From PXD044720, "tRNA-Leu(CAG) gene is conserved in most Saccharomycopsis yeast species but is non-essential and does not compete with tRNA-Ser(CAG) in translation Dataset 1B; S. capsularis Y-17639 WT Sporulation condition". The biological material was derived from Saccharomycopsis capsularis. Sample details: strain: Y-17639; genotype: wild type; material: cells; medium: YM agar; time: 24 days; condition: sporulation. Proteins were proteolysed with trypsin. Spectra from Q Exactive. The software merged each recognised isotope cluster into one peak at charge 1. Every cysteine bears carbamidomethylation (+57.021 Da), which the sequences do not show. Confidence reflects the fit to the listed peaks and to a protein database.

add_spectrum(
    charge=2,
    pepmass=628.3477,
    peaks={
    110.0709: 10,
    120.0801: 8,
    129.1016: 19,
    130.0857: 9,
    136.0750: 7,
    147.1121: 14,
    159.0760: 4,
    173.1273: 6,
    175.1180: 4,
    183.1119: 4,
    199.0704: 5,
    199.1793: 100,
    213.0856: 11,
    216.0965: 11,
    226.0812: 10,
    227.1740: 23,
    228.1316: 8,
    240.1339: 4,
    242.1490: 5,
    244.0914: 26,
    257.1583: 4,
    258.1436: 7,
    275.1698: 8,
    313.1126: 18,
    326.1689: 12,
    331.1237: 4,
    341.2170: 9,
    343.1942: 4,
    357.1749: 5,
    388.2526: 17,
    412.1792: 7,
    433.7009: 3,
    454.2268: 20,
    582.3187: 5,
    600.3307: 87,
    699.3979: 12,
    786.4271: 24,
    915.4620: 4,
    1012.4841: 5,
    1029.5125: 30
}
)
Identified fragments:
y_1+ +K	147.1121
y_2+ +Q	275.1698
y_3+ +L	388.2526
y_5+ +PD	600.3307
y_6+ +V	699.3979
y_7+ +S	786.4271
y_8+ +E	915.4620
y_9+ +N	1029.5125
b_2+ +II	227.1740
b_3+ +N	341.2170
y_1-H2O+	129.1016
y_1-NH3+	130.0857
y_2-H2O+	257.1583
y_2-NH3+	258.1436
y_5-H2O+	582.3187
y_9-NH3+	1012.4841
a_2+	199.1793
PD internal	213.0856
NE-CO internal	216.0965
NE-H2O internal	226.0812
IN internal	228.1316
LQ internal	242.1490
NE internal	244.0914
NES-H2O internal	313.1126
PDL internal	326.1689
NES internal	331.1237
INE internal	357.1749
PDLQ internal	454.2268
Shortlist:
1. IINESVPDLQK | secure, 99%
PTMs: none | Theoretical neutral mass: 1254.6820 Da | Precursor error: -0.9 ppm | Explained intensity: 89% | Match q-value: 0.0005